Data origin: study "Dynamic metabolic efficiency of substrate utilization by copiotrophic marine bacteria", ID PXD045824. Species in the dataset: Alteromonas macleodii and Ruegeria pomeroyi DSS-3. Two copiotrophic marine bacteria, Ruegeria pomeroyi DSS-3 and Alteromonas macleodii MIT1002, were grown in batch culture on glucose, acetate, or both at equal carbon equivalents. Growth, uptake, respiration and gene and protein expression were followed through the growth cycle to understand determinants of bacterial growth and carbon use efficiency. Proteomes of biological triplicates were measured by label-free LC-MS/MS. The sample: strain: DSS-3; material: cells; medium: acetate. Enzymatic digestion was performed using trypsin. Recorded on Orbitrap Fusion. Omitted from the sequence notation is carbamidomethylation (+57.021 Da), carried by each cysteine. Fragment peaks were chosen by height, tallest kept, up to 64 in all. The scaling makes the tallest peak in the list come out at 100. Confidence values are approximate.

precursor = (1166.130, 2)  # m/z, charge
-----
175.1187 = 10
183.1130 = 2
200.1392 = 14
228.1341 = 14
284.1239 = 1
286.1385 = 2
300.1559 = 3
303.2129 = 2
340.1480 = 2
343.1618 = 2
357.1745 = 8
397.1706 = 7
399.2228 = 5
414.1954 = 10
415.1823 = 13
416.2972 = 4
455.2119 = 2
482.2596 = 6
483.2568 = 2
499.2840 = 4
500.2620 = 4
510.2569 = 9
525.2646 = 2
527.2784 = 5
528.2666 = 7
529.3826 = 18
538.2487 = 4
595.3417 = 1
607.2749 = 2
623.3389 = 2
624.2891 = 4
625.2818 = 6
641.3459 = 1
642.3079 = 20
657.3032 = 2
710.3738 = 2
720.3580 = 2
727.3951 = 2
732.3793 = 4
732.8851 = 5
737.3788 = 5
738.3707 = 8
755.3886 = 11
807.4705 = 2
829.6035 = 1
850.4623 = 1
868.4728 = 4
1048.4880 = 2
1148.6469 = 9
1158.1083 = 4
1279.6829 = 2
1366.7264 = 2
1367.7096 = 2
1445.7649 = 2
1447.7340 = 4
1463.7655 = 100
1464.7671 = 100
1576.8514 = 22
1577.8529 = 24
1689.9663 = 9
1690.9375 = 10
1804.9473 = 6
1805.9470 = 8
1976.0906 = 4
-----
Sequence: NIEGLDILPSMGANVYDILKR (90%)
Bond coverage: 15 of 20
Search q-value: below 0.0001
Neutral mass: 2330.245 Da
Fragment matches:
-----
175.1187 = 10 [y1]
183.1130 = 2 [?]
200.1392 = 14 [a2]
228.1341 = 14 [b2]
284.1239 = 1 [?]
286.1385 = 2 [int GLD]
300.1559 = 3 [int IEG]
303.2129 = 2 [y2]
340.1480 = 2 [b3-NH3]
343.1618 = 2 [?]
357.1745 = 8 [b3]
397.1706 = 7 [b4-NH3]
399.2228 = 5 [int GLDI]
414.1954 = 10 [b4]
415.1823 = 13 [int EGLD]
416.2972 = 4 [y3]
455.2119 = 2 [?]
482.2596 = 6 [?]
483.2568 = 2 [?]
499.2840 = 4 [a5]
500.2620 = 4 [?]
510.2569 = 9 [b5-NH3]
525.2646 = 2 [?]
527.2784 = 5 [b5]
528.2666 = 7 [?]
529.3826 = 18 [y4]
538.2487 = 4 [?]
595.3417 = 1 [?]
607.2749 = 2 [?]
623.3389 = 2 [?]
624.2891 = 4 [b6-H2O]
625.2818 = 6 [b6-NH3]
641.3459 = 1 [?]
642.3079 = 20 [b6]
657.3032 = 2 [?]
710.3738 = 2 [?]
720.3580 = 2 [?]
727.3951 = 2 [a7]
732.3793 = 4 [y13²⁺]
732.8851 = 5 [y13²⁺ iso1]
737.3788 = 5 [b7-H2O]
738.3707 = 8 [b7-NH3]
755.3886 = 11 [b7]
807.4705 = 2 [y6]
829.6035 = 1 [?]
850.4623 = 1 [b8-H2O]
868.4728 = 4 [b8]
1048.4880 = 2 [?]
1148.6469 = 9 [y10]
1158.1083 = 4 [?]
1279.6829 = 2 [y11]
1366.7264 = 2 [y12]
1367.7096 = 2 [?]
1445.7649 = 2 [y13-H2O]
1447.7340 = 4 [?]
1463.7655 = 100 [y13]
1464.7671 = 100 [y13 iso1]
1576.8514 = 22 [y14]
1577.8529 = 24 [y14 iso1]
1689.9663 = 9 [?]
1690.9375 = 10 [?]
1804.9473 = 6 [y16]
1805.9470 = 8 [y16 iso1]
1976.0906 = 4 [?]
-----